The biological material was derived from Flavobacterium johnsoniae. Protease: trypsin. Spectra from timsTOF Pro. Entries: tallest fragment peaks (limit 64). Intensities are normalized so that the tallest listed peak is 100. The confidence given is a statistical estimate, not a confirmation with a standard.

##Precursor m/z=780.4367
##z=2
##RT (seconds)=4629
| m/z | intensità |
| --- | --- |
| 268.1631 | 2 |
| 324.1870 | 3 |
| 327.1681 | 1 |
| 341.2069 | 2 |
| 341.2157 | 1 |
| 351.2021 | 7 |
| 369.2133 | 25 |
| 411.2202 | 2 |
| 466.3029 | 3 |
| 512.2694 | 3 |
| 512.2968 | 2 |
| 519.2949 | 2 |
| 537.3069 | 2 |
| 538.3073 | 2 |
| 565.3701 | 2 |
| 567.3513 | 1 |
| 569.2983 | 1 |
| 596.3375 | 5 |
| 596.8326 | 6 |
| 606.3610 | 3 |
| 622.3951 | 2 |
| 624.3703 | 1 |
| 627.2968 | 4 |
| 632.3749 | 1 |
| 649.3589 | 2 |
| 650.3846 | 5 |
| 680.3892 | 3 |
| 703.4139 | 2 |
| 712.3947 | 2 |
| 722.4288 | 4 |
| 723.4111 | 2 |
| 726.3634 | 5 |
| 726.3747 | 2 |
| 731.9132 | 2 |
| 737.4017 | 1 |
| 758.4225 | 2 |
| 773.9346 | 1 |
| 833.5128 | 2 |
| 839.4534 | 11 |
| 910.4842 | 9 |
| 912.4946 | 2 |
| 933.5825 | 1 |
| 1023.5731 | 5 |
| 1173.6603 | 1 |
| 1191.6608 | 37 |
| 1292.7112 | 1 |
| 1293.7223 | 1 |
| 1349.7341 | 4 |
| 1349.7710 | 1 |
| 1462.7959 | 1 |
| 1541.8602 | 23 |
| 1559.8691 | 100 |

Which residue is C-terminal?
Lysine, symbol K.

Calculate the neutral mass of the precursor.
1558.859 Da, calculated as (m/z − 1.00728) × 2.

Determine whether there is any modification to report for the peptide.
No, none.

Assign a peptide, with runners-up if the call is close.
{"PLGTPALALVDTYTK": "confident"}

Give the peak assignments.
411.22 y3; 512.27 y4; 627.30 y5; 726.36 y6; 839.45 y7; 910.48 y8; 1023.57 y9; 512.30 y9++; 1191.66 y11; 596.34 y11++; 1292.71 y12; 1349.73 y13; 1462.80 y14; 731.91 y14++; 268.16 b3; 369.21 b4; 537.31 b6; 650.38 b7; 933.58 b10; 1173.66 y11-H2O; 723.41 y14-NH3++; 351.20 b4-H2O; 519.29 b6-H2O; 632.37 b7-H2O; 703.41 b8-H2O; 341.22 a4; 622.40 a7; 1559.87 p; 327.17 int GTPA; 466.30 int PALAL; 565.37 int PALALV; 1293.72 y12 isotope

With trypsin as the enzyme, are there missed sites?
No site was missed.

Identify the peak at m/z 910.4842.
mz=910.4842; ion=y8; description=the last 8 residues (ALVDTYTK), charge 1+

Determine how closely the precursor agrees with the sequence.
Referenced to the computed m/z of 780.4376, the error is -1.2 ppm.

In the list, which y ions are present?
y3, y4, y5, y6, y7, y8, y9, y11, y12, y13 and y14.